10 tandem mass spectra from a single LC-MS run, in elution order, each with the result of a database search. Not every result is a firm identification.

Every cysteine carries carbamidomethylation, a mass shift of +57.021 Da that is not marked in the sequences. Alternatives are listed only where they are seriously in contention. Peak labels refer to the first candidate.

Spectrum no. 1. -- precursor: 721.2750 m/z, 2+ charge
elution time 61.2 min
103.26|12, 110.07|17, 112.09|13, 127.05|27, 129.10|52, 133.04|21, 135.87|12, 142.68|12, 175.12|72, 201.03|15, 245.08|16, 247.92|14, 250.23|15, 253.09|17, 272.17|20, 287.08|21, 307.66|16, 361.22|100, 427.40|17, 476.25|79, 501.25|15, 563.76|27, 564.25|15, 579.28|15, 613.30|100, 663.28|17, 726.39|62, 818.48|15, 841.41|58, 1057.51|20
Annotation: 613.30 -> y5; 361.22 -> y3; 476.25 -> y4; 175.12 -> y1; 726.39 -> y6; 841.41 -> y7; 563.76 -> y10-H3PO4^2; 133.04 -> a1; 287.08 -> b3-H3PO4; 110.07 -> immonium H; 253.09 -> int HD; 245.08 -> int ED; 112.09 -> immonium R-NH3
Match: CGS(ph)SEDLHDSVR
Confidence in the match: likely, 80%
Alternatives: CGSS(ph)EDLHDSVR, unlikely, 15%
Localization is not certain.
Organism: Homo sapiens
Observed mass: 1440.535 Da

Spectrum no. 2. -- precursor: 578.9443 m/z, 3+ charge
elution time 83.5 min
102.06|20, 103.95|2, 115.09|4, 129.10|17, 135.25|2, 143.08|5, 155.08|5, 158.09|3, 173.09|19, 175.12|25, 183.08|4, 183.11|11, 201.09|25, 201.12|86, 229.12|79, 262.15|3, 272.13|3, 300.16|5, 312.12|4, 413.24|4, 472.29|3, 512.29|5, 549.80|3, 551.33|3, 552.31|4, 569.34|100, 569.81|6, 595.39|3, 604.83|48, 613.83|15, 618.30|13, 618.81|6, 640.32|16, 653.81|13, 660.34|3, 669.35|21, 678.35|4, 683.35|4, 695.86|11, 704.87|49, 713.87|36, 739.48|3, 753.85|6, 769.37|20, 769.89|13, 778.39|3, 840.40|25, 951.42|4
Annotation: 569.34 -> y5; 201.12 -> a2; 229.12 -> b2; 704.87 -> y15-H3PO4^2; 604.83 -> y13-H3PO4^2; 201.09 -> int EA; 175.12 -> y1; 669.35 -> y14-H3PO4^2; 102.06 -> immonium E; 173.09 -> int EA-CO; 618.30 -> y12^2; 653.81 -> y13^2; 753.85 -> y15^2; 300.16 -> b3; 512.29 -> y10-H3PO4^2; 552.31 -> y5-NH3; 183.08 -> int EA-H2O; 262.15 -> y2; 551.33 -> y5-H2O; 158.09 -> y1-NH3; 272.13 -> int AEA; 472.29 -> y4
Match: VEAEAGGSGART(ph)PPLSR
Confidence in the match: likely, 65%
Alternatives: VEAEAGGS(ph)GARTPPLSR, unlikely, 35%
Localization is not certain.
Organism: Homo sapiens
Observed mass: 1733.811 Da

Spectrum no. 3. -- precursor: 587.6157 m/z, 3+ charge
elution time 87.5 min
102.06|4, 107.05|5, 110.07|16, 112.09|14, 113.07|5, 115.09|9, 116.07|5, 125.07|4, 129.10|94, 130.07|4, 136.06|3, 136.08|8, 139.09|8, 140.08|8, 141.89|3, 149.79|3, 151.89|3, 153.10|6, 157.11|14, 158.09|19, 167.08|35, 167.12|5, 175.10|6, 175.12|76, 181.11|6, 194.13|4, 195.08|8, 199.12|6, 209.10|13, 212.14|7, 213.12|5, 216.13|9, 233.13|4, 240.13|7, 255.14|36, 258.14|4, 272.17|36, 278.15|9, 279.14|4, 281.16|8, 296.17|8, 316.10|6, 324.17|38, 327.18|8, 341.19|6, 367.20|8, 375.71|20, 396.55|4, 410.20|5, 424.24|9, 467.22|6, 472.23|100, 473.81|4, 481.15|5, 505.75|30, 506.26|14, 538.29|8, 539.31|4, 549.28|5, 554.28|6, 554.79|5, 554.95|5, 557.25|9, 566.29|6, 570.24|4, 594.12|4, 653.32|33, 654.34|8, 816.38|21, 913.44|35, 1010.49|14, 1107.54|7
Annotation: 175.12 -> y1; 913.44 -> y7; 653.32 -> y5; 505.75 -> y8^2; 816.38 -> y6; 375.71 -> b7-H3PO4^2; 158.09 -> y1-NH3; 1010.49 -> y8; 157.11 -> y1-H2O; 112.09 -> immonium R-NH3; 424.24 -> b8-H3PO4^2; 327.18 -> b6-H3PO4^2; 136.08 -> immonium Y; 1107.54 -> y9; 240.13 -> b2-H2O; 566.29 -> y4; 554.28 -> y9^2; 467.22 -> y3; 554.95 -> parent-H3PO4^3; 258.14 -> b2; 102.06 -> immonium E
Match: KES(ph)KTPPPYSVYER
Confidence in the match: possible, 55%
Alternatives: KESKT(ph)PPPYSVYER, possible, 45%
Localization is not certain.
Organism: Homo sapiens
Observed mass: 1759.825 Da

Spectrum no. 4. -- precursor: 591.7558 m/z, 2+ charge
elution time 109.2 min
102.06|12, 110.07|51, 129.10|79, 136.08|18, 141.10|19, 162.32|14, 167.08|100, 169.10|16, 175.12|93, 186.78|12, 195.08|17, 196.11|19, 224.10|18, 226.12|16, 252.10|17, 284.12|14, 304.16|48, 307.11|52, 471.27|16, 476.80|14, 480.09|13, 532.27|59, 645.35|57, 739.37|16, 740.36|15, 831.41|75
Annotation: 175.12 -> y1; 831.41 -> y7; 532.27 -> y4; 645.35 -> y5; 304.16 -> y2; 284.12 -> int PGE; 102.06 -> immonium E
Match: SS(ph)PGEIVEER
Confidence in the match: likely, 75%
Alternatives: S(ph)SPGEIVEER, unlikely, 20%
Localization is not certain.
Organism: Homo sapiens
Observed mass: 1181.497 Da

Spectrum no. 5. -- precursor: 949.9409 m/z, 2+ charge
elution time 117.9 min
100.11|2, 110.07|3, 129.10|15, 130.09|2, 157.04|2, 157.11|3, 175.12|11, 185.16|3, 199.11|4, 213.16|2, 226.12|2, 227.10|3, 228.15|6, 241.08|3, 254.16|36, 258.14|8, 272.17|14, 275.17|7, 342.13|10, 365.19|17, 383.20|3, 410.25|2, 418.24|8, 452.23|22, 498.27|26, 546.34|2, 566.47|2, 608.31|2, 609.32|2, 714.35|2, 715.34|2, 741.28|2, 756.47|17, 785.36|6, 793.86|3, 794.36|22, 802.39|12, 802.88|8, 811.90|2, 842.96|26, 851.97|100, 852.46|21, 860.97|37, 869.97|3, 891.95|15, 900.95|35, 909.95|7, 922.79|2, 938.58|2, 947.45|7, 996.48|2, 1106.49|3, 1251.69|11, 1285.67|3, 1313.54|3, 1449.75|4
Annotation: 254.16 -> b2; 900.95 -> parent-H3PO4^2; 452.23 -> b4-H3PO4; 756.47 -> y7; 365.19 -> b3-H2O; 175.12 -> y1; 418.24 -> y4; 383.20 -> b3; 157.11 -> y1-H2O; 546.34 -> y5; 938.58 -> y9-H3PO4
Match: RPES(ph)PSEIS(ph)PIKGSVR
Confidence in the match: probable, 95%
Modifications: phosphorylation on S4 and phosphorylation on S9
Chemical formula: C74H129N23O31P2
Share of listed intensity explained: 27%
Organism: Homo sapiens
Observed mass: 1897.867 Da

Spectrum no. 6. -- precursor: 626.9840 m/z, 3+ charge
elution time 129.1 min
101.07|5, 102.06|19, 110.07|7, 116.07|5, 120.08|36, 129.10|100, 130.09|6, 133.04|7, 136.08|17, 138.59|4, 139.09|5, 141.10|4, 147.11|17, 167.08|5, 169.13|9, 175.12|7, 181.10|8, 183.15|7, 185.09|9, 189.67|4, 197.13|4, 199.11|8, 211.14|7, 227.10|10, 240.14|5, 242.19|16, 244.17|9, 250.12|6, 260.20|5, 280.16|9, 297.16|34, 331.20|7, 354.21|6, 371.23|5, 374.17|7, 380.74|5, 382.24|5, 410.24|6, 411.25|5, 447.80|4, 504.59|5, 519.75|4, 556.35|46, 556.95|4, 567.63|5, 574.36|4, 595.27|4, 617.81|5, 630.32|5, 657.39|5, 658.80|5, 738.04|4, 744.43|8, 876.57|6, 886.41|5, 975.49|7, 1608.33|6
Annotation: 129.10 -> y1-H2O; 556.35 -> y5; 297.16 -> int PAQ; 147.11 -> y1; 242.19 -> b2; 133.04 -> immonium C(cam); 975.49 -> b9; 410.24 -> int PAQL; 130.09 -> y1-NH3; 354.21 -> b7-H3PO4^2; 260.20 -> y2; 657.39 -> y6; 371.23 -> y3-NH3; 101.07 -> immonium Q
Match: LKTPST(ph)PVACSTPAQLK
Confidence in the match: possible, 45%
Alternatives: LKT(ph)PSTPVACSTPAQLK, unlikely, 30%; LKTPS(ph)TPVACSTPAQLK, unlikely, 25%
Localization is not certain.
Organism: Homo sapiens
Observed mass: 1877.930 Da

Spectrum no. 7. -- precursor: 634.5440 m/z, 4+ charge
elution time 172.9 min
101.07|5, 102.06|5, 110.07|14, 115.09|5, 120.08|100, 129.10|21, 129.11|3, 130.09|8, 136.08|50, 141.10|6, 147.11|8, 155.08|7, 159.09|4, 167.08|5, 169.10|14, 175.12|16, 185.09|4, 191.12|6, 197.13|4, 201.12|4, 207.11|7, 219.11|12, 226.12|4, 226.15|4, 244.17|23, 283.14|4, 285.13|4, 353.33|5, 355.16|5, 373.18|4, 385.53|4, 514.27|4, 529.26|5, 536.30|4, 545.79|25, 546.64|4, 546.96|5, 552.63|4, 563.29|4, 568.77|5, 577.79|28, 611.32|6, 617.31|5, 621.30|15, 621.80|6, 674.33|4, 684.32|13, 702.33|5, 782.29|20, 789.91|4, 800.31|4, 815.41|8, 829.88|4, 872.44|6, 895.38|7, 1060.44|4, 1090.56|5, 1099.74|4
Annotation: 120.08 -> immonium F; 136.08 -> immonium Y; 577.79 -> y12^2; 545.79 -> y12-CH4SO^2; 244.17 -> y2; 129.10 -> y1-H2O; 782.29 -> b7-H2O; 621.30 -> y13^2; 110.07 -> immonium H; 219.11 -> int FA; 815.41 -> b8-H3PO4; 130.09 -> y1-NH3; 147.11 -> y1; 155.08 -> int PG; 895.38 -> b8-H2O; 191.12 -> int FA-CO; 872.44 -> y8; 529.26 -> y11^2; 167.08 -> int SP-H2O; 702.33 -> b7-H3PO4; 568.77 -> y12-H2O^2; 101.07 -> immonium Q; 226.15 -> y2-H2O; 1060.44 -> b9; 185.09 -> int SP; 385.53 -> y12^3; 800.31 -> b7; 201.12 -> int SL; 283.14 -> int PGGA; 129.11 -> a1
Match: RQS(ph)FGGSLFAYSPGGAHGM(ox)LSSPK
Confidence in the match: likely, 70%
Alternatives: RQSFGGS(ph)LFAYSPGGAHGM(ox)LSSPK, unlikely, 15%
Localization is not certain.
Organism: Homo sapiens
Observed mass: 2534.147 Da

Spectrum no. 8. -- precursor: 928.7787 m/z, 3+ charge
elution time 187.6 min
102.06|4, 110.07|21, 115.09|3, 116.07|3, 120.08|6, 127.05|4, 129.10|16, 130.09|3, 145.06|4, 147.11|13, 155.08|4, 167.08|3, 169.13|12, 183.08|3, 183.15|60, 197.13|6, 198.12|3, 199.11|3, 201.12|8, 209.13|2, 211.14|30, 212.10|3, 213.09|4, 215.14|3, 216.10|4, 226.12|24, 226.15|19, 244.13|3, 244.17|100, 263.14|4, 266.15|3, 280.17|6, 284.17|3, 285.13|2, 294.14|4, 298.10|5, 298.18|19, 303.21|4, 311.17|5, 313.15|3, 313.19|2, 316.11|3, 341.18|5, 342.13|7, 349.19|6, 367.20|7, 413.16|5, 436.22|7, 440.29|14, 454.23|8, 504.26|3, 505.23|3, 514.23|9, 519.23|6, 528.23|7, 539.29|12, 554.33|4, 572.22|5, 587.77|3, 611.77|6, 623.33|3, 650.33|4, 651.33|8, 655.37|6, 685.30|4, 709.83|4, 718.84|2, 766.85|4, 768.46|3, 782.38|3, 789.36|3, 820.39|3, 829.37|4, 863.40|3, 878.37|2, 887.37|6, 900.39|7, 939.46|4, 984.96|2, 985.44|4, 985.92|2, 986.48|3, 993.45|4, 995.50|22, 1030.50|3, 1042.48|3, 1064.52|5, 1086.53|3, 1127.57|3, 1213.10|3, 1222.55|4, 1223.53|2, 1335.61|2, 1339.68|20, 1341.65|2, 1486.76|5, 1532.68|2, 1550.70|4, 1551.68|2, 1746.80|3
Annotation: 244.17 -> y2; 226.12 -> b3-H2O; 995.50 -> y18^2; 110.07 -> immonium H; 1339.68 -> y12; 298.18 -> int PLS; 226.15 -> y2-H2O; 129.10 -> y1-H2O; 440.29 -> y4; 147.11 -> y1; 651.33 -> int PPATHF; 367.20 -> int PPAT; 342.13 -> int PDE; 280.17 -> int PLS-H2O; 120.08 -> immonium F; 655.37 -> y6; 311.17 -> int NPV; 572.22 -> int PDETE; 1486.76 -> y13; 341.18 -> b4; 127.05 -> b2-H2O; 554.33 -> y5; 829.37 -> b16^2; 145.06 -> b2; 685.30 -> int PDETEI; 102.06 -> immonium E; 768.46 -> y7; 313.15 -> int TNP; 130.09 -> y1-NH3; 266.15 -> int PPA; 504.26 -> int PPATH; 986.48 -> y18-H2O^2; 244.13 -> b3; 313.19 -> a4
Match: GSVPLSSS(ph)PPATHFPDETEITNPVPK
Confidence in the match: possible, 55%
Alternatives: GSVPLS(ph)SSPPATHFPDETEITNPVPK, unlikely, 25%; GSVPLSS(ph)SPPATHFPDETEITNPVPK, unlikely, 15%
Localization is not certain.
Organism: Homo sapiens
Observed mass: 2783.314 Da

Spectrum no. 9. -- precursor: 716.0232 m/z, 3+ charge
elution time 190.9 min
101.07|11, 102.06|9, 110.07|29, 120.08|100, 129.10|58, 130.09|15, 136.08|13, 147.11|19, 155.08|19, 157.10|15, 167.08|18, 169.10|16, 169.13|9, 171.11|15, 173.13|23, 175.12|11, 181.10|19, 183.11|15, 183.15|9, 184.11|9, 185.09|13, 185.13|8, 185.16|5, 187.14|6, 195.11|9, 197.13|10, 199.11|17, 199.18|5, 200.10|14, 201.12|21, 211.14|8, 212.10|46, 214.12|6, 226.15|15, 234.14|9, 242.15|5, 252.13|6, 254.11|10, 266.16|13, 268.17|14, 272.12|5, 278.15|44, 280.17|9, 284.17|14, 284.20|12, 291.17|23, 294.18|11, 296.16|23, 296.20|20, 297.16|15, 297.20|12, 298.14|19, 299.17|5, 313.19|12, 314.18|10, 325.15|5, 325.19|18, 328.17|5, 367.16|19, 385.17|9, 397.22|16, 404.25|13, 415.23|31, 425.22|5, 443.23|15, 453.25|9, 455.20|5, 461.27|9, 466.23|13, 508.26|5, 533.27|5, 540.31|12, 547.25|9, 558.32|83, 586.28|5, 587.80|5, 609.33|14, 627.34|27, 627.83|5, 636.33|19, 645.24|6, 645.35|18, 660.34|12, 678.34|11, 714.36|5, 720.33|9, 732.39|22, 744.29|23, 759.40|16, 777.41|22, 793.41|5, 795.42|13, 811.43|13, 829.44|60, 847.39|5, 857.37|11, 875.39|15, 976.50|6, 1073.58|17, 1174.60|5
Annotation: 120.08 -> immonium F; 558.32 -> y6; 829.44 -> y9; 129.10 -> y1-H2O; 278.15 -> int PPT-H2O; 415.23 -> y9^2; 627.34 -> y7-H2O; 291.17 -> y3; 296.16 -> int PPT; 744.29 -> b7-H2O; 732.39 -> y8; 777.41 -> b8-H3PO4; 636.33 -> y13^2; 147.11 -> y1; 298.14 -> int PAE; 645.35 -> y7; 325.19 -> int PGLG; 875.39 -> b8; 443.23 -> int PPTF; 130.09 -> y1-NH3; 268.17 -> b3; 466.23 -> b5-H3PO4; 404.25 -> y4; 811.43 -> y9-H2O; 540.31 -> y6-H2O; 857.37 -> b8-H2O; 197.13 -> b2; 314.18 -> y7-H2O^2; 254.11 -> int PSS-H2O; 234.14 -> y2; 102.06 -> immonium E; 461.27 -> y5; 169.13 -> a2; 976.50 -> y10; 587.80 -> y12^2; 847.39 -> a8; 1174.60 -> y12; 272.12 -> int PSS
Match: VPAES(ph)PTLPPTFPSSPGLGSK
Confidence in the match: confident, 98%
Modifications: phosphorylation on S5
Chemical formula: C94H149N22O33P
Share of listed intensity explained: 53%
Organism: Homo sapiens
Observed mass: 2145.048 Da

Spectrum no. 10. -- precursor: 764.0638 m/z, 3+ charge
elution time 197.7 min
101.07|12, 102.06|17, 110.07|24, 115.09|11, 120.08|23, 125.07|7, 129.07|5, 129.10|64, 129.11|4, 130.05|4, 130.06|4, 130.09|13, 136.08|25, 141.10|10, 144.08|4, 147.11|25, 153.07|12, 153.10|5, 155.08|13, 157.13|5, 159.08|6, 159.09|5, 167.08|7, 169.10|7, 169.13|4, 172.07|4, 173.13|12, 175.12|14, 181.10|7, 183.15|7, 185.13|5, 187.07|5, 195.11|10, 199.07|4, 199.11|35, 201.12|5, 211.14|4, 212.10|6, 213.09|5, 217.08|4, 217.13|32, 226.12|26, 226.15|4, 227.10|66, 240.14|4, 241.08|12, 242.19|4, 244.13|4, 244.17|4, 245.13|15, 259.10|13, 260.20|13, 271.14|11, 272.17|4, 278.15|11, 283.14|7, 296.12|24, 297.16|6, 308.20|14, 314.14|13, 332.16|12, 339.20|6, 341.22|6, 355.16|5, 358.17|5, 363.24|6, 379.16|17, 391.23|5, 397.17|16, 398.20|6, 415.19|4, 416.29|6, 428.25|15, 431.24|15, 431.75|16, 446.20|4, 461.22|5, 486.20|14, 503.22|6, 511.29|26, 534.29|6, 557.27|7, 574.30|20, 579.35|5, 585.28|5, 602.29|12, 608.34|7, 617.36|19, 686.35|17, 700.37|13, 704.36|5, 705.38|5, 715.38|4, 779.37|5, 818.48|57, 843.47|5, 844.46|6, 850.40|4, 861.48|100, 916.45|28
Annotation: 861.48 -> y8; 227.10 -> b2-NH3; 129.10 -> y1-H2O; 818.48 -> b8-H3PO4; 916.45 -> b8; 226.12 -> b2-H2O; 511.29 -> b5-H3PO4; 147.11 -> y1; 296.12 -> int PES-H2O; 120.08 -> immonium F; 617.36 -> y6; 102.06 -> immonium E; 431.75 -> y8^2 13C; 431.24 -> y8^2; 428.25 -> b4; 308.20 -> int PPL; 260.20 -> y2; 314.14 -> int PES; 259.10 -> int SNG; 130.09 -> y1-NH3; 602.29 -> int PFSNGV; 332.16 -> int PFS; 271.14 -> int NGV; 608.34 -> b6-H3PO4; 297.16 -> b3-H2O; 844.46 -> y8-NH3; 416.29 -> y4; 534.29 -> int PPLPE; 503.22 -> int PFSNG; 358.17 -> int SNGV; 843.47 -> y8-H2O; 242.19 -> y2-H2O; 446.20 -> int PFSN; 244.13 -> b2
Match: DKAIT(ph)PPLPESTVPFSNGVLK
Confidence in the match: confident, 98%
Modifications: phosphorylation on T5
Chemical formula: C101H165N24O34P
Share of listed intensity explained: 54%
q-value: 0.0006
Organism: Homo sapiens
Observed mass: 2289.170 Da

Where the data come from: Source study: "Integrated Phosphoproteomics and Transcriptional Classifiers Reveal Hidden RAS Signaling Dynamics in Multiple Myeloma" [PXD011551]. Taxon: Homo sapiens. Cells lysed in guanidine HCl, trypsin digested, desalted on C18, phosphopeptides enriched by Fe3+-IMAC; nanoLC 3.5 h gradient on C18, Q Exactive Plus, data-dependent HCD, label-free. Conditions of this sample: health: multiple myeloma; strain: MM.1S; extract: phosphopeptide enrichment (Fe3+-IMAC). Proteins were cut into peptides with trypsin. These are HCD spectra acquired on Q Exactive Plus.